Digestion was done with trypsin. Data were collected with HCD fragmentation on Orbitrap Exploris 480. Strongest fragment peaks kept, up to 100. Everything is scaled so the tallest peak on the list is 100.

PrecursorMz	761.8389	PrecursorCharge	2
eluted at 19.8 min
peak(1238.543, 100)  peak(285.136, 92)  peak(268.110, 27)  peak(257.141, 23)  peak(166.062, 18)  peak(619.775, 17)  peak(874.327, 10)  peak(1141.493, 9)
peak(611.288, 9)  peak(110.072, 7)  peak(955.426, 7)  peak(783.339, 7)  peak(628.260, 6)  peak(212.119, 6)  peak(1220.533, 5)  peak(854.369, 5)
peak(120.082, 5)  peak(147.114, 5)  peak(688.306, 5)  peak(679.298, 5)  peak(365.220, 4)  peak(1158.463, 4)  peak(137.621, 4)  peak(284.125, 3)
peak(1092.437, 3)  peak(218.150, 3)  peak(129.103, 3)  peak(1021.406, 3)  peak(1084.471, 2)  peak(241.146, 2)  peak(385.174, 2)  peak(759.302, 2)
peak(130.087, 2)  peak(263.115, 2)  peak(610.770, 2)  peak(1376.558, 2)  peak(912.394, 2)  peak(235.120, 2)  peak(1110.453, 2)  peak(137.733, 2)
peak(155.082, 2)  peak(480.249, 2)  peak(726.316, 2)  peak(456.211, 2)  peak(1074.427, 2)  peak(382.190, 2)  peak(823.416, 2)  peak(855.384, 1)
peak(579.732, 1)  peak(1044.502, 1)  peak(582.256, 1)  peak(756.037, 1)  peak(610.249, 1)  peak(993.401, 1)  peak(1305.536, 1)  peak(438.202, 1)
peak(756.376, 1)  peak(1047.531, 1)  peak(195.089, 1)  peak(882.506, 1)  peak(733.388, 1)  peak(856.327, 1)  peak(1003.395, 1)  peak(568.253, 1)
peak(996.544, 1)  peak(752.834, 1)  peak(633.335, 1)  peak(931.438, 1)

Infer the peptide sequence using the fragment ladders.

Since the precursor at m/z 761.8389 has charge 2+, its neutral mass is 1521.663 Da.

y ladder, starting at 19.018 for water plus a proton, read from the C-terminus:
y1 147.114: +128.096 = K
y2 218.150: +71.036 = A
y3 365.220: +147.070 = F
y4 480.249: +115.029 = D
y5 611.288: +131.039 = M
y6 726.316: +115.028 = D
y7 783.339: +57.023 = G
y8 854.369: +71.030 = A
y9 955.426: +101.057 = T
y10 1084.471: +129.045 = E
y11 1141.493: +57.022 = G
y12 1238.543: +97.050 = P
From the end of the y ladder to the whole peptide (MH+): 284.13 = possibly F + H

b ladder as read from the N-terminus, with a proton (1.007) as the base:
b2 285.136: +284.129 = possibly F + H
b3 382.190: +97.054 = P
b 568.253: +186.063 = possibly W, or A + D, or E + G
b 912.394: +344.141 = a gap (residues unknown)
b 1158.463: +246.069 = possibly D + M
b 1305.536: +147.073 = F
b 1376.558: +71.022 = A
(MH+ - H2O) less the final b ion: 128.10 = K

Reading, N- to C-terminus: <gap 284.129>PGETAGDMDFAK (unresolved stretches are given as masses).

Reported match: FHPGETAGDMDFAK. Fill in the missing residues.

FH accounts for the 284.129 gap (calc. 284.127).
The whole peptide comes to 1521.656 Da, against 1521.663 measured.

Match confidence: confident
Ion assignments: 147.114 -> y1, 218.150 -> y2, 365.220 -> y3, 480.249 -> y4, 611.288 -> y5, 726.316 -> y6, 783.339 -> y7, 854.369 -> y8, 955.426 -> y9, 1084.471 -> y10, 1141.493 -> y11, 1238.543 -> y12, 619.775 -> y12++, 688.306 -> y13++, 285.136 -> b2, 382.190 -> b3, 568.253 -> b5, 912.394 -> b9, 1158.463 -> b11, 579.732 -> b11++, 1305.536 -> b12, 1376.558 -> b13, 129.103 -> y1-H2O, 130.087 -> y1-NH3, 1220.533 -> y12-H2O, 610.770 -> y12-H2O++, 679.298 -> y13-H2O++, 257.141 -> a2, 752.834 -> parent-H2O++, 155.082 -> internal-PG, 235.120 -> internal-HP, 284.125 -> internal-PGE, 385.174 -> internal-PGET, 456.211 -> internal-PGETA, 110.072 -> immonium H, 120.082 -> immonium F